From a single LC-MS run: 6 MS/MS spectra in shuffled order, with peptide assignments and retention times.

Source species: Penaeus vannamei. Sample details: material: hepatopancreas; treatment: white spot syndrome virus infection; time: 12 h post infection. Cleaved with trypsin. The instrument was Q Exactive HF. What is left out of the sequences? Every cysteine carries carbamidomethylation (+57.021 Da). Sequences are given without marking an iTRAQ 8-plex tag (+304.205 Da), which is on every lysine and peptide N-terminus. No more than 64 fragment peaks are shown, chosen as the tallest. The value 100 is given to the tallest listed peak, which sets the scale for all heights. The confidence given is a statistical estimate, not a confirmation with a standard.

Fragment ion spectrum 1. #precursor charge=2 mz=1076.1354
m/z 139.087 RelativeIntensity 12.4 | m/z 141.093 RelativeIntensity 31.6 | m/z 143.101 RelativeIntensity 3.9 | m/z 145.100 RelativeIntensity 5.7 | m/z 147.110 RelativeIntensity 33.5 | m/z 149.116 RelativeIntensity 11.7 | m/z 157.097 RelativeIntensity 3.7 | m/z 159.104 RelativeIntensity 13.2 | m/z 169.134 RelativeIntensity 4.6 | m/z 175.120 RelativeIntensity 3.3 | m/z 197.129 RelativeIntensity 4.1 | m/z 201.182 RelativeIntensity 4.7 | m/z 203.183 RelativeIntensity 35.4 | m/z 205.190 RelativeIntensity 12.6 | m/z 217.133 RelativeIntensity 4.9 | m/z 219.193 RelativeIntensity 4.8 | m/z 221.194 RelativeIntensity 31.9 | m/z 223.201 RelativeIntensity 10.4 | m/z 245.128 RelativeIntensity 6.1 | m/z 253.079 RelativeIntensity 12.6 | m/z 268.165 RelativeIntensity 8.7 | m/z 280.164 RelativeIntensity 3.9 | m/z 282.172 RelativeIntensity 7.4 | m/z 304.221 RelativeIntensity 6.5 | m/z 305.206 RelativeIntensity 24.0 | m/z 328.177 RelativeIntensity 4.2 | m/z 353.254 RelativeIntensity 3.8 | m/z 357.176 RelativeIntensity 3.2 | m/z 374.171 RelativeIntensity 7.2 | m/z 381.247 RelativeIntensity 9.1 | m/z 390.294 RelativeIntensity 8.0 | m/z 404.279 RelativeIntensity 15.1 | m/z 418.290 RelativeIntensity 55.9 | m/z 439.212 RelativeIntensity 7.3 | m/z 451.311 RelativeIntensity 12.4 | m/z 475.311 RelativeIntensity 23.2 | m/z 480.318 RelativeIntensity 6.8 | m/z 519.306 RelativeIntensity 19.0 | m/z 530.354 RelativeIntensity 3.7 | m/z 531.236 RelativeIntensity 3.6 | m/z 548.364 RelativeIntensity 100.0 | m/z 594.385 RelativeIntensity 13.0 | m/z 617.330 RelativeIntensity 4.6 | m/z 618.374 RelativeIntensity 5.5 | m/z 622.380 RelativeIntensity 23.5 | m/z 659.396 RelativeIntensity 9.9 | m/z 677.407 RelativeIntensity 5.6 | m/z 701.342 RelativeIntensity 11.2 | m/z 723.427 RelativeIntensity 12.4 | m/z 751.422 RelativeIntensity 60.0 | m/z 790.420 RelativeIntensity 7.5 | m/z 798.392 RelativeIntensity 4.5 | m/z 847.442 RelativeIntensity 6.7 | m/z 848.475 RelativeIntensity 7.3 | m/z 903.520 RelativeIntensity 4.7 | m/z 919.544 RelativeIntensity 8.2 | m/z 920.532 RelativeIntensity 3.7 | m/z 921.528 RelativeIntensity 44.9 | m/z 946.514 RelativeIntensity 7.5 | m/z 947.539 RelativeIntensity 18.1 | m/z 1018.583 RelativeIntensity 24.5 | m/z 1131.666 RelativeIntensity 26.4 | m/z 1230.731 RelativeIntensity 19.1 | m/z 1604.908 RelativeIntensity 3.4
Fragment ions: 451.311 -> y1+ +K, 548.364 -> y2+ +P, 677.407 -> y3+ +E, 921.528 -> y5+ +PF, 418.290 -> b1+ +L, 475.311 -> b2+ +G, 622.380 -> b3+ +F, 751.422 -> b4+ +E, 848.475 -> b5+ +P, 947.539 -> b6+ +V, 1018.583 -> b7+ +A, 1131.666 -> b8+ +L, 1230.731 -> b9+ +V, 530.354 -> y2-H2O+, 659.396 -> y3-H2O+, 903.520 -> y5-H2O+, 390.294 -> a1+, 594.385 -> a3+, 723.427 -> a4+, 919.544 -> a6+, 217.133 -> internal PF-CO, 245.128 -> internal PF, 268.165 -> internal PVA, 381.247 -> internal PVAL
Proposed peptides:
  LGFEPVALVPFEPK (99%)
Eluted at 55.1 min

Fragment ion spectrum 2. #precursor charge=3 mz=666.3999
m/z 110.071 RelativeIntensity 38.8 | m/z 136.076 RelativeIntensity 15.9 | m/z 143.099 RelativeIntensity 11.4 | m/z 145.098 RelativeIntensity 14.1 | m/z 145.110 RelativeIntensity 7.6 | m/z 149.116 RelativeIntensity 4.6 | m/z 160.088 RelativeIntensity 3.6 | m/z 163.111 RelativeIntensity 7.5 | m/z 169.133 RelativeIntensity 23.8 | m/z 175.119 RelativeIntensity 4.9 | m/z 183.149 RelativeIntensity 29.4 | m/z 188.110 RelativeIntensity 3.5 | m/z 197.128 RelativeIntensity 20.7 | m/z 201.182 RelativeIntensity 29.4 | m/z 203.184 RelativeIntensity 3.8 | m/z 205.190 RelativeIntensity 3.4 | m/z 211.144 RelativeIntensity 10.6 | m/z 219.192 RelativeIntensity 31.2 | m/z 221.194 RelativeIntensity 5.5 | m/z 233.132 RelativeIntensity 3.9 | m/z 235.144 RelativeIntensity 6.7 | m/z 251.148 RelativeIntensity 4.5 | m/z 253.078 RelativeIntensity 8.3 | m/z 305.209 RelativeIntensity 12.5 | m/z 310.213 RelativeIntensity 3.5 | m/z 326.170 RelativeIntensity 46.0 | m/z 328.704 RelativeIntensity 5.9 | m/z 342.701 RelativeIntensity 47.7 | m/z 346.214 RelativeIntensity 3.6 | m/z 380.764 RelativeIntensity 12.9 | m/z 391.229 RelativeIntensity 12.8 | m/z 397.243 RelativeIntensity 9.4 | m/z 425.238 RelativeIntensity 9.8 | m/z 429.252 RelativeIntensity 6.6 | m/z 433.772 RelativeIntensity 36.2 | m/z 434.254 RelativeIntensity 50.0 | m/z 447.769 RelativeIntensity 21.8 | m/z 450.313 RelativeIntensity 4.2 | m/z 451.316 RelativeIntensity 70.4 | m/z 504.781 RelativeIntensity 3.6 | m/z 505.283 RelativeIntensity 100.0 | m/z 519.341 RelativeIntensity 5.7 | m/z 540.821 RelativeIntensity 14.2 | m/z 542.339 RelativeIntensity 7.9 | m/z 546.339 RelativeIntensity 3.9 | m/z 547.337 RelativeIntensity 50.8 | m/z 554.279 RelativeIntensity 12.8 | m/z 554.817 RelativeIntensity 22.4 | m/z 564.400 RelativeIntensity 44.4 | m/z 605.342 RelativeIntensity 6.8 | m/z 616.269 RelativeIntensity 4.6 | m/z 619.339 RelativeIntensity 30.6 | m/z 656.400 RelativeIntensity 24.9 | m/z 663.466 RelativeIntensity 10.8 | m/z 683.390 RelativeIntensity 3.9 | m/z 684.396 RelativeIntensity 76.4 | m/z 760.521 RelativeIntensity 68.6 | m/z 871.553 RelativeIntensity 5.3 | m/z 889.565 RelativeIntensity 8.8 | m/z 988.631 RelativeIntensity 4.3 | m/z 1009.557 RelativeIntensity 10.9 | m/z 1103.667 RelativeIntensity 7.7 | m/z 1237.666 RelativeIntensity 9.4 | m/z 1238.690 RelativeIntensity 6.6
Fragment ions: 451.316 -> y1+ +K, 564.400 -> y2+ +I, 663.466 -> y3+ +V, 760.521 -> y4+ +P, 380.764 -> y4++, 889.565 -> y5+ +E, 988.631 -> y6+ +V, 1103.667 -> y7+ +D, 434.254 -> b1+ +E, 547.337 -> b2+ +I, 684.396 -> b3+ +H, 342.701 -> b3++, 391.229 -> b4++ +P, 447.769 -> b5++ +I, 1009.557 -> b6+ +D, 505.283 -> b6++, 554.817 -> b7++ +V, 1237.666 -> b8+ +E, 619.339 -> b8++, 871.553 -> y5-H2O+, 519.341 -> a2+, 656.400 -> a3+, 169.133 -> internal PV-CO, 183.149 -> internal PI-CO, 197.128 -> internal PV, 211.144 -> internal PI, 251.148 -> internal IH, 310.213 -> internal PVI, 326.170 -> internal PID, 425.238 -> internal PIDV, 554.279 -> internal PIDVE, 110.071 -> imm(H), 305.209 -> cleaved tag
Proposed peptides:
  EIHPIDVEPVIK (99%)
Eluted at 39.6 min

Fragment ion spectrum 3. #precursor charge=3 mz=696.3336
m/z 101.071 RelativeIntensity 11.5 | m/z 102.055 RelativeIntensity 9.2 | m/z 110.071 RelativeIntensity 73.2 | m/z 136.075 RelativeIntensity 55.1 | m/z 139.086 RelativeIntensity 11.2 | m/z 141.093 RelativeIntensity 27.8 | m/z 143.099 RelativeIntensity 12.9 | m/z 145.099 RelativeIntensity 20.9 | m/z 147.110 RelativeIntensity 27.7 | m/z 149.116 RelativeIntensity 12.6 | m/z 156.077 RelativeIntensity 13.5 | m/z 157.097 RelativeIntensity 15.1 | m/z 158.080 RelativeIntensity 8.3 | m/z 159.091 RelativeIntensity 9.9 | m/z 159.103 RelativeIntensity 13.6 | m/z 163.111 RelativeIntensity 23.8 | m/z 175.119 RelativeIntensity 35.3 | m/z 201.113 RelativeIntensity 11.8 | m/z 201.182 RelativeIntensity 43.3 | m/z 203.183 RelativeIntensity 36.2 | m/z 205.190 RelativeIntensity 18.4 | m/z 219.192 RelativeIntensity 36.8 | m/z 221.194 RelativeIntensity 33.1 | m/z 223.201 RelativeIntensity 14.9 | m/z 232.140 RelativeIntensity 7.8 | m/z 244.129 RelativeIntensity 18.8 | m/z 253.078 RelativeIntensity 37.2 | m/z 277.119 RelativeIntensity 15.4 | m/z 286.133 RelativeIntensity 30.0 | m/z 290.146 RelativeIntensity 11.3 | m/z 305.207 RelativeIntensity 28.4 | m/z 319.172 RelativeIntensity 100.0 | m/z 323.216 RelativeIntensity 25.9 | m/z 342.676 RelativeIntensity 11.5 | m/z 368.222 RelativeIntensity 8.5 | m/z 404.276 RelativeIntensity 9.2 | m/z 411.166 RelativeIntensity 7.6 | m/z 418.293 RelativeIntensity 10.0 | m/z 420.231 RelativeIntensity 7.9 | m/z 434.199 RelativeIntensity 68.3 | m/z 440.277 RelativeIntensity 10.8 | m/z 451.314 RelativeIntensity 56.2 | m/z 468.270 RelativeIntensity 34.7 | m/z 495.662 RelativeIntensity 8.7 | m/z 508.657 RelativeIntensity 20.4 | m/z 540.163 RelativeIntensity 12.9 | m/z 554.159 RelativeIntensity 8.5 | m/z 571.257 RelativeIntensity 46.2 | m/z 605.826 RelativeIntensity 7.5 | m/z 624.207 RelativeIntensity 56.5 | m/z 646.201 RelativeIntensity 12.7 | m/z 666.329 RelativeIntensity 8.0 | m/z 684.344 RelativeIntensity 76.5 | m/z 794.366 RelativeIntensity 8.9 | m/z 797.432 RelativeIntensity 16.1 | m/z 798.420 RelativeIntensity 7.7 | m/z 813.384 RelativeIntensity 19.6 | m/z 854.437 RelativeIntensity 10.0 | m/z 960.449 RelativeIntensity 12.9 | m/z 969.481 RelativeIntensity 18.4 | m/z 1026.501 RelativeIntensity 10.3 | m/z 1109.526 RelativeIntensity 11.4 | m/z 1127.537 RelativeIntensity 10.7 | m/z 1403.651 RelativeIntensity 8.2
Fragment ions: 175.119 -> y1+ +R, 232.140 -> y2+ +G, 319.172 -> y3+ +S, 434.199 -> y4+ +N(+0.98), 571.257 -> y5+ +H, 286.133 -> y5++, 342.676 -> y6++ +L, 813.384 -> y7+ +E, 960.449 -> y8+ +F, 468.270 -> b1+ +Y, 684.344 -> b3+ +TD, 797.432 -> b4+ +L, 969.481 -> b6+ +GD, 1026.501 -> b7+ +G, 1127.537 -> b8+ +T, 1403.651 -> b10+ +FE, 666.329 -> b3-H2O+, 1109.526 -> b8-H2O+, 440.277 -> a1+, 277.119 -> internal FE, 102.055 -> imm(E), 110.071 -> imm(H), 136.075 -> imm(Y)
Proposed peptides:
  YTDLGDGTFELHN(+0.98)SGR (99%)
Eluted at 40.1 min

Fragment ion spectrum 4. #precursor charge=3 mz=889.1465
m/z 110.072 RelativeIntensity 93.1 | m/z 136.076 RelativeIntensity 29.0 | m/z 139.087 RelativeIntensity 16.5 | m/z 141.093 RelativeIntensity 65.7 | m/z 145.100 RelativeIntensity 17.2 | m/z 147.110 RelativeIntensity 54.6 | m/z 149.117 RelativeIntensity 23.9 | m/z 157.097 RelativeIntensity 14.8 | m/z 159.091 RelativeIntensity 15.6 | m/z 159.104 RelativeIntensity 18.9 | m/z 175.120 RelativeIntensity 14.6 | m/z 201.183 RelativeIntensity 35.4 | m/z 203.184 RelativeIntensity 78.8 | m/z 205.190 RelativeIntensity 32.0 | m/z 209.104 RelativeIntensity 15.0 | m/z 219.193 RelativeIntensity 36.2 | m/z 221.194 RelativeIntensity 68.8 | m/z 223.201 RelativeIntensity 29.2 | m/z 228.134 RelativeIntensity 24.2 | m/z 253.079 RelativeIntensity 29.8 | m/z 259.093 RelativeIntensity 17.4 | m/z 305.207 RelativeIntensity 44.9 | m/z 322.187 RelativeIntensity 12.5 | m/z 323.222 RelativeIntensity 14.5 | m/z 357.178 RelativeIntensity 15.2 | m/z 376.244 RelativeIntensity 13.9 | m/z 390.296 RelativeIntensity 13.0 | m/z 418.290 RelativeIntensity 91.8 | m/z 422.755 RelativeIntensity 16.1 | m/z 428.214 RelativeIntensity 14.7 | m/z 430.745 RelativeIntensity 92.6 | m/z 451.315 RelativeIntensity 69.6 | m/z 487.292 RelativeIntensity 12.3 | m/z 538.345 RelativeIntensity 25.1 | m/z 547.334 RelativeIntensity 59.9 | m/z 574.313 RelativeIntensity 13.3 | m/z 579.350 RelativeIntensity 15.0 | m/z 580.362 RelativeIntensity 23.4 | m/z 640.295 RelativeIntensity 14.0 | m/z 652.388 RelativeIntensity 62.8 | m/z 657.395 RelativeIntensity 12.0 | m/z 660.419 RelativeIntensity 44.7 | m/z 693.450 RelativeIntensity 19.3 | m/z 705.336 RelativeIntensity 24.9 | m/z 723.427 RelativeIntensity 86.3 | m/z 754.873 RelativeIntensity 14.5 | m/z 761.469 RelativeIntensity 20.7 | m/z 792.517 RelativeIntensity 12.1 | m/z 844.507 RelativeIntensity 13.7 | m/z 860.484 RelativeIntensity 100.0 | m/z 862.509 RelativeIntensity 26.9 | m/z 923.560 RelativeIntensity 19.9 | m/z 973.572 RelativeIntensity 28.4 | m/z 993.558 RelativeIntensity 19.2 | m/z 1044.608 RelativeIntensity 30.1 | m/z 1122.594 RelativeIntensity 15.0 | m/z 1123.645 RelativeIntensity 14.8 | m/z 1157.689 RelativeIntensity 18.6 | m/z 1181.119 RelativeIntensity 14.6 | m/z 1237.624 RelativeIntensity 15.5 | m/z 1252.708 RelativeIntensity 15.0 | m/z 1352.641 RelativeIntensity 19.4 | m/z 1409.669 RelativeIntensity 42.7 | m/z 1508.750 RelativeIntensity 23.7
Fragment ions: 451.315 -> y1+ +K, 538.345 -> y2+ +S, 652.388 -> y3+ +N, 723.427 -> y4+ +A, 860.484 -> y5+ +H, 430.745 -> y5++, 973.572 -> y6+ +I, 487.292 -> y6++, 1044.608 -> y7+ +A, 1157.689 -> y8+ +L, 579.350 -> y8++, 657.395 -> y10++ +GV, 418.290 -> b1+ +I, 547.334 -> b2+ +E, 660.419 -> b3+ +I, 761.469 -> b4+ +T, 862.509 -> b5+ +T, 993.558 -> b6+ +M, 1122.594 -> b7+ +E, 1237.624 -> b8+ +D, 1352.641 -> b9+ +D, 1409.669 -> b10+ +G, 1508.750 -> b11+ +V, 844.507 -> b5-H2O+, 390.296 -> a1+, 157.097 -> internal GV, 209.104 -> internal HA, 322.187 -> internal AIH, 110.072 -> imm(H)
Proposed peptides:
  IEITTMEDDGVLAIHANSK (99%)
Eluted at 47.4 min

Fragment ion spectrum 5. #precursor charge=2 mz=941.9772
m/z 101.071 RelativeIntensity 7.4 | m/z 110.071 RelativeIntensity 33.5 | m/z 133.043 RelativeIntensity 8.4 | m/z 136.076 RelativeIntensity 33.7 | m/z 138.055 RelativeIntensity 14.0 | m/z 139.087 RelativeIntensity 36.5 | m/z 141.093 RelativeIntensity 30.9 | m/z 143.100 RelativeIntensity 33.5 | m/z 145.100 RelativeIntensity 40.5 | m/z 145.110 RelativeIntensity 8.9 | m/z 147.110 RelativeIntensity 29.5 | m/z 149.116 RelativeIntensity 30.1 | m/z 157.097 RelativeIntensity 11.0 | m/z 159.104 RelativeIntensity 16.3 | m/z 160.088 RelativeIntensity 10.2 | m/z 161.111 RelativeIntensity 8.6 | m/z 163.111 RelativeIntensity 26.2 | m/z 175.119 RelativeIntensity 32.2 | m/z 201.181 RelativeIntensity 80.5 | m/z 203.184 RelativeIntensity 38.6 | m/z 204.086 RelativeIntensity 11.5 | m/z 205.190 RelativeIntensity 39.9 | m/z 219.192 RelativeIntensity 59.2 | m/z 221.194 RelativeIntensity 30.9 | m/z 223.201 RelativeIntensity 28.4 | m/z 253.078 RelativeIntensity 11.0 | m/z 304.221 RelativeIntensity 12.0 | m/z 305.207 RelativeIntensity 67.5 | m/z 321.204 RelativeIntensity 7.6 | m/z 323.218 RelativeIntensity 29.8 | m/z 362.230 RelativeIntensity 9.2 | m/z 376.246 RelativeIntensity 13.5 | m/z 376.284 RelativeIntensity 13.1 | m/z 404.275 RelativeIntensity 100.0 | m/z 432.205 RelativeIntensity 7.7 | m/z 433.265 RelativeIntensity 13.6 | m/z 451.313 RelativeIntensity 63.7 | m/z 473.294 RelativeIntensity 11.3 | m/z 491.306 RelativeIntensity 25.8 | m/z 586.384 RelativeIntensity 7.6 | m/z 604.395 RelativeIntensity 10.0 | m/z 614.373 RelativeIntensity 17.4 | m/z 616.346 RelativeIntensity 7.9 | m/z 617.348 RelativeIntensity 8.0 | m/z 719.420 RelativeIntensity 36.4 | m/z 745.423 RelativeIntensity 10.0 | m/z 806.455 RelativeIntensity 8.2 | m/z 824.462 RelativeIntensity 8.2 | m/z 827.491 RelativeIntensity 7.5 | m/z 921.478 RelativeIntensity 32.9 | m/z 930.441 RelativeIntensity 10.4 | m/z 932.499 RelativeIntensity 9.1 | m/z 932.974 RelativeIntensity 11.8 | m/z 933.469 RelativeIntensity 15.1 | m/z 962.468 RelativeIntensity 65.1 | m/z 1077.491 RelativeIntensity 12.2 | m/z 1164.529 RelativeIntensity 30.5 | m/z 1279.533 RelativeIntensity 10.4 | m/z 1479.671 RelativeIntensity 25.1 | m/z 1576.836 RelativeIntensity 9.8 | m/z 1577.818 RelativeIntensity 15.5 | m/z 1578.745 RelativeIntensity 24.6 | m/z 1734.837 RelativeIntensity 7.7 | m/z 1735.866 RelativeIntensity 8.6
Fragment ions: 451.313 -> y1+ +K, 614.373 -> y2+ +Y, 745.423 -> y3+ +M, 962.468 -> y5+ +GC, 1077.491 -> y6+ +N(+0.98), 1164.529 -> y7+ +S, 1279.533 -> y8+ +D, 1479.671 -> y10+ +SL, 404.275 -> b1+ +V, 491.306 -> b2+ +S, 604.395 -> b3+ +L, 719.420 -> b4+ +D, 806.455 -> b5+ +S, 921.478 -> b6+ +N(+0.98), 473.294 -> b2-H2O+, 586.384 -> b3-H2O+, 376.284 -> a1+, 932.974 -> precursor-H2O++, 933.469 -> precursor-NH3++, 133.043 -> imm(C(cam)), 136.076 -> imm(Y)
Proposed peptides:
  VSLDSN(+0.98)GCMYK (99%)
Eluted at 33.4 min

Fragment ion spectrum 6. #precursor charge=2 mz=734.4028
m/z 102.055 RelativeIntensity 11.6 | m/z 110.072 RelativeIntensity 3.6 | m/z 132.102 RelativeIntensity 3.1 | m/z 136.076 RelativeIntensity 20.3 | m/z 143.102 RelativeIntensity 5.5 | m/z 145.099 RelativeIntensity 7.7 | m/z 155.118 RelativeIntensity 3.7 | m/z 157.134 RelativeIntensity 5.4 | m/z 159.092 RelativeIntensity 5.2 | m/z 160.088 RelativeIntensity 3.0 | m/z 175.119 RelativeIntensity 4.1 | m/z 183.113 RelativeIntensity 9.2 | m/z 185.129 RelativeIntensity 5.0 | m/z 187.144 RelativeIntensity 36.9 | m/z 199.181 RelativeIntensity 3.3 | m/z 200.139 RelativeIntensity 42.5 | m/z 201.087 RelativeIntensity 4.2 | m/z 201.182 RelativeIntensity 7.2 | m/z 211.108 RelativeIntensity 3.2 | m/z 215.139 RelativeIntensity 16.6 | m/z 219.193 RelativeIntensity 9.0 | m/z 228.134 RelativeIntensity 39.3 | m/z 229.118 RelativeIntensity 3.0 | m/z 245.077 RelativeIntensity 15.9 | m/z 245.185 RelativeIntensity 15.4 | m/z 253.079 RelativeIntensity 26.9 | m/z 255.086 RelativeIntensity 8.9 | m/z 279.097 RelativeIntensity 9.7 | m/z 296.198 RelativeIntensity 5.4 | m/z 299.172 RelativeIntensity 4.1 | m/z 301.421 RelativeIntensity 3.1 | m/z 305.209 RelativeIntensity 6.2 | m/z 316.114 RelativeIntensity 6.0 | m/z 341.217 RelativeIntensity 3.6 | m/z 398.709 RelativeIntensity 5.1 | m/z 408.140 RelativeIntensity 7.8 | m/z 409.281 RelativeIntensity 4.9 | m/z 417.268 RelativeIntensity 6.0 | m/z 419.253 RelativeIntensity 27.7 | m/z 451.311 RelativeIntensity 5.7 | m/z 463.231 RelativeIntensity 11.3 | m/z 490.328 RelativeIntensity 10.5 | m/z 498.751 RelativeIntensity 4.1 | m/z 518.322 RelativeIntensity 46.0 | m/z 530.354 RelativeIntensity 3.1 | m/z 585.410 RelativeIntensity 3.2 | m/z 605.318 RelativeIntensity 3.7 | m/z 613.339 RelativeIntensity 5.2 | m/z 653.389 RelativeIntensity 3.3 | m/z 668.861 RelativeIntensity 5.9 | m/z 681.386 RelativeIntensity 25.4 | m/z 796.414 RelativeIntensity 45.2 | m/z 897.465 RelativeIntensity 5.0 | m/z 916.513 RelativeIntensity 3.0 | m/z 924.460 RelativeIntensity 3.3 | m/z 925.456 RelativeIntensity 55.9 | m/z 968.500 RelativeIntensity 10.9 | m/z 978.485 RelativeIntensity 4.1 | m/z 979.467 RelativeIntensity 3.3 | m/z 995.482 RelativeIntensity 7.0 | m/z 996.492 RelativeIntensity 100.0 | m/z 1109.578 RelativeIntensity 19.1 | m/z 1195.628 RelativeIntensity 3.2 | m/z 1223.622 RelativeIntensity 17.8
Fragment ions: 132.102 -> y1+ +L, 245.185 -> y2+ +L, 419.253 -> b1+ +N, 518.322 -> b2+ +V, 681.386 -> b3+ +Y, 796.414 -> b4+ +D, 925.456 -> b5+ +E, 996.492 -> b6+ +A, 1109.578 -> b7+ +I, 1223.622 -> b8+ +N, 341.217 -> y3-H2O+, 978.485 -> b6-H2O+, 979.467 -> b6-NH3+, 490.328 -> a2+, 653.389 -> a3+, 897.465 -> a5+, 968.500 -> a6+, 1195.628 -> a8+, 157.134 -> internal AI-CO, 185.129 -> internal AI, 200.139 -> internal IN-CO, 201.087 -> internal EA, 228.134 -> internal IN, 245.077 -> internal DE, 279.097 -> internal YD, 299.172 -> internal AIN, 316.114 -> internal DEA, 408.140 -> internal YDE, 102.055 -> imm(E), 136.076 -> imm(Y)
Proposed peptides:
  NVYDEAINLL (99%)
Eluted at 55.6 min